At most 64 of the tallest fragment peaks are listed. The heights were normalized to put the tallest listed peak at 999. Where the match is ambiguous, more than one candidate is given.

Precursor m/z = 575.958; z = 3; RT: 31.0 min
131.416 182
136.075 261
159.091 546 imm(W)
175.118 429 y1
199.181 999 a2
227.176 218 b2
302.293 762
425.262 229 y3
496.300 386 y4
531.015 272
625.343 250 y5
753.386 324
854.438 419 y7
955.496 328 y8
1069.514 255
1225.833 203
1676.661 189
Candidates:
  LLEDWNTTQEALHR	0.99
PTMs: none
Chemical formula: C75H116N22O25
Cleavages seen: 7 of 13
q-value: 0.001
Source protein: Alpha-1,4 glucan phosphorylase (G6F51_008456, A0A9P6Y6E5)
Protein positions: 318-331
Taxon: Rhizopus oryzae
Measured neutral mass: 1724.852 Da

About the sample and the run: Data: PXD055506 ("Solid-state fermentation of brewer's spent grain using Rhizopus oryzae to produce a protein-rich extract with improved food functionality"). Species listed for the study: Hordeum vulgare and Rhizopus arrhizus. The sample: treatment: solid-state fermentation with Rhizopus oryzae; material: brewer's spent grain. Proteolysis: trypsin. Acquisition details: instrument Q Exactive HF, fragmentation HCD.